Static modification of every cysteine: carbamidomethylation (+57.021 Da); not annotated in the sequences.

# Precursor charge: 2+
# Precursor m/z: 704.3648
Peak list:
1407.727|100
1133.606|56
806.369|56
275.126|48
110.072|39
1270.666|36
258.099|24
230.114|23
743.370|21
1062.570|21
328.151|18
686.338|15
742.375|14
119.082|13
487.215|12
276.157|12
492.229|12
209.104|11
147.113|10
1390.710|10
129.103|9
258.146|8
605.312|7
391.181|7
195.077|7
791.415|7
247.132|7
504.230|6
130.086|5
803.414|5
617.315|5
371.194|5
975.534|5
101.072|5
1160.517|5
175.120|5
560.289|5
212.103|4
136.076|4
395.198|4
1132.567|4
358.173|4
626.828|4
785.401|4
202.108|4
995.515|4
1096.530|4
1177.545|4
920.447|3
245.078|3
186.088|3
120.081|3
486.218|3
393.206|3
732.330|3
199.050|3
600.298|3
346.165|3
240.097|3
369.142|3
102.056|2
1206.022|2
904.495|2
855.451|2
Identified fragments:
| m/z | ion |
|---|---|
| 147.113 | y1 +K |
| 276.157 | y2 +E |
| 391.181 | y3 +D |
| 492.229 | y4 +T |
| 605.312 | y5 +L |
| 791.415 | y7 +SV |
| 904.495 | y8 +I |
| 975.534 | y9 +A |
| 1062.570 | y10 +S |
| 1133.606 | y11 +A |
| 1270.666 | y12 +H |
| 275.126 | b2 +HH |
| 346.165 | b3 +A |
| 504.230 | b5 +SA |
| 617.315 | b6 +I |
| 803.414 | b8 +SV |
| 1132.567 | b11 +LTD |
| 129.103 | y1-H2O |
| 130.086 | y1-NH3 |
| 258.146 | y2-H2O |
| 626.828 | y12-H2O++ |
| 328.151 | b3-H2O |
| 486.218 | b5-H2O |
| 686.338 | b7-H2O |
| 785.401 | b8-H2O |
| 393.206 | b8-H2O++ |
| 247.132 | a2 |
| 1407.727 | precursor |
| 209.104 | int HA |
| 212.103 | int ASA-H2O |
| 230.114 | int ASA |
| 245.078 | int DE |
| 102.056 | Imm-E |
| 110.072 | Imm-H |
Suggested sequence: HHASAISVLTDEK, 99%
Theoretical neutral mass: 1406.7154 Da
Precursor mass error: -0.2 ppm
Explained intensity: 68%
Backbone bonds with an ion: 11 of 12
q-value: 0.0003
Order not shown by the fragments: S7-V8

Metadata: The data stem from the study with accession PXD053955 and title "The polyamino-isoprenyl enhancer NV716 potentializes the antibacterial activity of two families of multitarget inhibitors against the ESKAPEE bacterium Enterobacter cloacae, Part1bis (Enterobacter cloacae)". The sample was sourced from Enterobacter cloacae. The digesting enzyme was trypsin. The instrument in this experiment was Q Exactive Plus. Charge deconvolution was applied to those fragments whose charge was readable.